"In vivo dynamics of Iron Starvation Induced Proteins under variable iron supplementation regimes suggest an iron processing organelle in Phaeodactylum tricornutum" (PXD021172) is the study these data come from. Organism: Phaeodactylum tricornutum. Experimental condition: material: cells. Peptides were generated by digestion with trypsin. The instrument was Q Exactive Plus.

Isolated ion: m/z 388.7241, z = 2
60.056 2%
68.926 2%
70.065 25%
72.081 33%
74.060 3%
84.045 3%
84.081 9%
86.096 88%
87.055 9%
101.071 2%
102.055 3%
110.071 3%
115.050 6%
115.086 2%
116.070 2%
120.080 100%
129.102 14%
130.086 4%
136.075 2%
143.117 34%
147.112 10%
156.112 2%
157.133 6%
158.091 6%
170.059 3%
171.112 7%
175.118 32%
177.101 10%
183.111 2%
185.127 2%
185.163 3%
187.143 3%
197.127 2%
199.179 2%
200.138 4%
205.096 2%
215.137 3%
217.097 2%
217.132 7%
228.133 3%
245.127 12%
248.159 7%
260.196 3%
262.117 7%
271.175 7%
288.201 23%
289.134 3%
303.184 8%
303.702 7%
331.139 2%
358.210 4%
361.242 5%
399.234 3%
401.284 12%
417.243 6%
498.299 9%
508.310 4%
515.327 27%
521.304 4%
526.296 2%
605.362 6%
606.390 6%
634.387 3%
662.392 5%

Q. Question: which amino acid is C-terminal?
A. Residue: arginine (R).

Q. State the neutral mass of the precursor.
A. It is 775.434 Da, since (m/z − 1.00728) × 2 gives that value.

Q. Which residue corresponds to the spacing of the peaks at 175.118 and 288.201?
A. The distance between the peaks is 113.083, which fits the residue mass of leucine or isoleucine (L/I), 113.084.

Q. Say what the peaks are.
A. 175.118 -> y1 +R, 288.201 -> y2 +L, 401.284 -> y3 +I, 515.327 -> y4 +N, 662.392 -> y5 +F, 115.050 -> b2 +GG, 262.117 -> b3 +F, 158.091 -> y1-NH3, 271.175 -> y2-NH3, 498.299 -> y4-NH3, 87.055 -> a2, 177.101 -> internal GF-CO, 200.138 -> internal NI-CO, 205.096 -> internal GF, 228.133 -> internal NI, 86.096 -> Imm-L/I, 120.080 -> Imm-F

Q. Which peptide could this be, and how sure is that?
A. GGFNILR (confidence 99%)